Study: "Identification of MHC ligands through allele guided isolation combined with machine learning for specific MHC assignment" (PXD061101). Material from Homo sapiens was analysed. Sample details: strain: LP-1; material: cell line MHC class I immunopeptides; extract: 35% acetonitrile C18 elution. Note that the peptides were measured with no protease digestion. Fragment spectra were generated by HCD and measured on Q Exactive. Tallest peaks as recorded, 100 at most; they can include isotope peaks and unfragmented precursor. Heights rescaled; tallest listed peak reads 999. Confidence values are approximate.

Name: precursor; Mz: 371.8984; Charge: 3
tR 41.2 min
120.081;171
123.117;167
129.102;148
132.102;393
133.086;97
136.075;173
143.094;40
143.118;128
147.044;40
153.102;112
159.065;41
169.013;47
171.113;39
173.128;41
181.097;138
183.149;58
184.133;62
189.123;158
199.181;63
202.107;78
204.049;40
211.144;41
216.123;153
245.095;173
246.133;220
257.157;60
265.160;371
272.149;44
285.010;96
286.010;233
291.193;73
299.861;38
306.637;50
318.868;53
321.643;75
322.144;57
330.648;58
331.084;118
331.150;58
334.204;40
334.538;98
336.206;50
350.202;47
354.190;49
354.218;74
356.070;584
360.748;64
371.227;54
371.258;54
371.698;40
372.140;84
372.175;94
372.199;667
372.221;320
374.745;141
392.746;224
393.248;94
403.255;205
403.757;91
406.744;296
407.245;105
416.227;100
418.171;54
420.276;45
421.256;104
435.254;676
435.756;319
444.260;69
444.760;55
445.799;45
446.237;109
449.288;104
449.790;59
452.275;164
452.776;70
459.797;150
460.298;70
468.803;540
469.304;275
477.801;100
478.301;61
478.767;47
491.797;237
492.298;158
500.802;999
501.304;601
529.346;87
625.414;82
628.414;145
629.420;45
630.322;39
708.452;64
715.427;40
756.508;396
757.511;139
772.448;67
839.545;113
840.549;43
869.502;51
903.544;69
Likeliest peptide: LPM[Oxidation]KVRALGL, 0.99
Mods: oxidation on M3; Formula: C50H92N14O12S; Theoretical neutral mass: 1112.6740 Da; Mass error: -0.6 ppm; Intensity explained: 37%; Bond coverage: 8 of 9; Neutral mass: 1112.673 Da; Stretches of unproven order: R6-A7
Assignments:
- y1+, 132.10
- y2+, 189.12
- y5+, 529.35
- y6+, 628.41
- y7+, 756.51
- y8+, 903.54
- y8++, 452.28
- y9++, 500.80
- y9+++, 334.20
- b2+, 211.14
- b7++, 406.74
- b9++, 491.80
- y2-H2O+, 171.11
- y8-CH4SO+, 839.55
- y8-CH4SO++, 420.28
- y9-CH4SO++, 468.80
- a2+, 183.15
- b7++ iso1, 407.25
- y8++ iso1, 452.78
- y9-CH4SO++ iso1, 469.30
- b9++ iso1, 492.30
- y9++ iso1, 501.30
- y6+ iso1, 629.42
- y7+ iso1, 757.51
- y8-CH4SO+ iso1, 840.55